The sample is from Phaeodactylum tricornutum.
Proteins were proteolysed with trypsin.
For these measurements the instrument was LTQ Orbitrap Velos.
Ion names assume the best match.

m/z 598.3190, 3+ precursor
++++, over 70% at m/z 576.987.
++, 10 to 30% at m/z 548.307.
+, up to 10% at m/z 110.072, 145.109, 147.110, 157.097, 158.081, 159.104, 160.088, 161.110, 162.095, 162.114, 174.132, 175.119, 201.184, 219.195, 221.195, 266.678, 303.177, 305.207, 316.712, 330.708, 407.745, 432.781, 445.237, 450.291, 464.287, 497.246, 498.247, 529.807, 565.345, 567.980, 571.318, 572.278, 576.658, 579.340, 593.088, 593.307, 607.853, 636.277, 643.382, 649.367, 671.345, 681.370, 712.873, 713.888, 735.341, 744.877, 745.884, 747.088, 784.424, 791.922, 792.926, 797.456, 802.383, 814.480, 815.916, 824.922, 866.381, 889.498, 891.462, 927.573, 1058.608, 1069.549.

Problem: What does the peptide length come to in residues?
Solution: 13 residues.

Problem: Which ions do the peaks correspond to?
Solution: 576.987 = parent-CH4SO^3+; 529.807 = b7^2+; 303.177 = y2; 464.287 = b6^2+; 175.119 = y1; 572.278 = y5-CH4SO; 579.340 = b8^2+; 607.853 = b9^2+; 407.745 = b5^2+; 266.678 = b2^2+; 802.383 = y7-CH4SO; 671.345 = y6-CH4SO; 636.277 = y5; 330.708 = b3^2+; 927.573 = b6; 1069.549 = y10-CH4SO; 797.456 = b5-NH3; 735.341 = y6; 866.381 = y7; 745.884 = b11^2+; 643.382 = b3-NH3; 681.370 = b10^2+; 814.480 = b5; 1058.608 = b7

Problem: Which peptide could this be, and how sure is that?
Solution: (itraq8)-ARQPGIMVGM(ox)EQR, probability 99%